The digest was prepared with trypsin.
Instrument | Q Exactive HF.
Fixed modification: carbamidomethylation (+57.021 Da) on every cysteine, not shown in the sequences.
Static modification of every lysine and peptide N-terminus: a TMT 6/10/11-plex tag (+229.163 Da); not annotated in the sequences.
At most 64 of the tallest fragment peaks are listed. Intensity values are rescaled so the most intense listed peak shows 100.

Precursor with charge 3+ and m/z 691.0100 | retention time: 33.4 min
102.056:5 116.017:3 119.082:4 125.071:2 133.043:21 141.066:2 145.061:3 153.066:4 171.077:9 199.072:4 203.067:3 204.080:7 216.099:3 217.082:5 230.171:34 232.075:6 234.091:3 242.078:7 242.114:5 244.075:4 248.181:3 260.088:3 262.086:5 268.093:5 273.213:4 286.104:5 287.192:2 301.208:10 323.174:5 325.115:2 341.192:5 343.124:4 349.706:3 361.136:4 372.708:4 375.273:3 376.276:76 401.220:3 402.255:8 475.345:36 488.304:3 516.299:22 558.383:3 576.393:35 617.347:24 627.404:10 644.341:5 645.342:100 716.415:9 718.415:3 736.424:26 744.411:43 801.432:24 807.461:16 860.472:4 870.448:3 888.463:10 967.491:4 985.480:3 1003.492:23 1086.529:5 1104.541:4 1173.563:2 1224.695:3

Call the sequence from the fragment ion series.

In neutral form, the 3+ precursor at m/z 691.0100 has a mass of 2070.008 Da.

Stepping through the y ions from the C-terminus, beginning from water plus a proton (19.018):
y1 376.276: +357.258 = K(+229.16)
y2 475.345: +99.069 = V
y3 576.393: +101.048 = T
y4 736.424: +160.031 = C(+57.02)
y5 807.461: +71.037 = A
y6 967.491: +160.030 = C(+57.02)
Final y -> MH+: 1103.52 = an unread stretch

b ions: N-terminus first, starting mass one proton (1.007):
b1 301.208: +300.201 = A with the terminal +229.16
b2 402.255: +101.047 = T
b3 516.299: +114.044 = N
b4 645.342: +129.043 = E
b5 744.411: +99.069 = V
b6 801.432: +57.021 = G
b7 888.463: +87.031 = S
b8 1003.492: +115.029 = D
b9 1104.541: +101.049 = T

The peptide in the match is ATNEVGSDTCACTVK, at 2070.013 Da by calculation.

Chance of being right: 90%
Marked peaks: 376.276 [y1+ +K]; 475.345 [y2+ +V]; 576.393 [y3+ +T]; 736.424 [y4+ +C]; 807.461 [y5+ +A]; 967.491 [y6+ +C]; 301.208 [b1+ +A]; 402.255 [b2+ +T]; 516.299 [b3+ +N]; 645.342 [b4+ +E]; 744.411 [b5+ +V]; 801.432 [b6+ +G]; 888.463 [b7+ +S]; 1003.492 [b8+ +D]; 1104.541 [b9+ +T]; 558.383 [y3-H2O+]; 718.415 [y4-H2O+]; 870.448 [b7-H2O+]; 985.480 [b8-H2O+]; 1086.529 [b9-H2O+]; 273.213 [a1+]; 488.304 [a3+]; 617.347 [a4+]; 716.415 [a5+]; 860.472 [a7+]; 145.061 [internal-GS]; 199.072 [internal-DT-H2O]; 203.067 [internal-SD]; 204.080 [internal-CA-CO]; 216.099 [internal-TN]; 217.082 [internal-DT]; 232.075 [internal-CA]; 234.091 [internal-TC-CO]; 242.078 [internal-GSD-H2O]; 244.075 [internal-TC-H2O]; 260.088 [internal-GSD]; 262.086 [internal-TC]; 361.136 [internal-GSDT]; 102.056 [imm E]; 133.043 [imm C(cam)]; 230.171 [cleaved tag]